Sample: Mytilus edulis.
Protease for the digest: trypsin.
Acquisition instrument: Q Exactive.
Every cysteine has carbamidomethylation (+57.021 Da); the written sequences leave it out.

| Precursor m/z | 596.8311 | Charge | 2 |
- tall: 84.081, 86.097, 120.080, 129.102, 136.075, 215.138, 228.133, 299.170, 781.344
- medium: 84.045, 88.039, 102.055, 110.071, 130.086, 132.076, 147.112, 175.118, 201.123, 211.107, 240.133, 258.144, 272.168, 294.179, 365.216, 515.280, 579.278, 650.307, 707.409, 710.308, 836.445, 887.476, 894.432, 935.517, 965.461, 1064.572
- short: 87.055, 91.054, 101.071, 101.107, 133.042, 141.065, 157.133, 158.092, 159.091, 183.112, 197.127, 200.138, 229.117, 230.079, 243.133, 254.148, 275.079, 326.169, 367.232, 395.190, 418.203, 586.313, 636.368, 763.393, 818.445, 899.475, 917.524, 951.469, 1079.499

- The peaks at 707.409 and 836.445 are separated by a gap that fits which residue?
  The gap amounts to 129.036; the matching residue is glutamate (E) at residue mass 129.043.

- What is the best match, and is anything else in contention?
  {"KEVEAASLAFK": "very high"}

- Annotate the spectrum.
  - 84.08: imm K-17
- 129.10: y1-18
- 86.10: imm L/I
- 120.08: imm F
- 147.11: y1
- 935.52: y9
- 130.09: y1-17
- 240.13: b2-18
- 294.18: y2
- 84.05: imm E-18
- 836.45: y8
- 102.06: imm E
- 707.41: y7
- 365.22: y3
- 258.14: b2
- 818.45: y8-18
- 636.37: y6
- 899.48: b9
- 101.11: a1

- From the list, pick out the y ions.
  y1, y2, y3, y6, y7, y8 and y9.

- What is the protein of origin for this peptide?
  Glucosidase 2 subunit beta (MEDL_37522, A0A8S3SXE6), residues 192 to 202.

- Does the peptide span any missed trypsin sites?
  Missed cleavages: 1; C-terminal to K1.

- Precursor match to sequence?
  Theoretical m/z = 596.8322, thus error = -1.9 ppm.